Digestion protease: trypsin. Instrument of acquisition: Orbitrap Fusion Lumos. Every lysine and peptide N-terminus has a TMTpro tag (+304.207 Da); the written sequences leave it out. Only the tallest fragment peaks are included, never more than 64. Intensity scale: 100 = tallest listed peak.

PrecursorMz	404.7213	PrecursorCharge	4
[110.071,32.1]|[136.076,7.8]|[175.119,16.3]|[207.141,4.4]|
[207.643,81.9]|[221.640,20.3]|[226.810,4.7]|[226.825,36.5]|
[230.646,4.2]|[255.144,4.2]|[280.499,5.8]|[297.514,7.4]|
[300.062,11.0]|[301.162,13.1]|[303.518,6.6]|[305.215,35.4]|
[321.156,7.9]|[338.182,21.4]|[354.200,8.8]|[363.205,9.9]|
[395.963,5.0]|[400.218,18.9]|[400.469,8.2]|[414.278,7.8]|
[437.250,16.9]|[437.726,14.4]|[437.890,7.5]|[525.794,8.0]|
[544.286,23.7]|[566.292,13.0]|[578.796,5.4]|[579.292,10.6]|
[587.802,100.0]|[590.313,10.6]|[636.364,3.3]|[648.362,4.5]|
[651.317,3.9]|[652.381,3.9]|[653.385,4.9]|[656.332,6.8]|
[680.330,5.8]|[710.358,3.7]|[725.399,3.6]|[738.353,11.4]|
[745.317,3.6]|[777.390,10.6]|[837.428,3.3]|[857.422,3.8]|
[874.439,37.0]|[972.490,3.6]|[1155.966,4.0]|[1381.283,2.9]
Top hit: HSGRPPNEVYR
Reliability: high, 99%
Modifications: only the fixed ones
Molecular formula: C64[13C]7H111N21[15N]2O20
Error: +0.6 ppm
Matched intensity: 66%
Backbone bonds with an ion: 9 of 10
Neutral mass: 1614.856 Da
Order not fixed by the main ion series: G3-R4
Marked peaks: imm(H) at 110.071, imm(Y) at 136.076, y1+ at 175.119, b1++ at 221.640, b5+++ at 280.499, int SGR at 301.162, whole tag at 305.215, y2-NH3+ at 321.156, y2+ at 338.182, b4-NH3++ at 363.205, precursor-H2O++++ at 400.218, precursor-NH3++++ at 400.469, a1+ at 414.278, y3+ at 437.250, y7++ at 437.726, b7++ at 525.794, y9++ at 544.286, y4+ at 566.292, y10-H2O++ at 578.796, y10-NH3++ at 579.292, y10++ at 587.802, b8++ at 590.313, y5+ at 680.330, b4-NH3+ at 725.399, y6+ at 777.390, y7-NH3+ at 857.422, y7+ at 874.439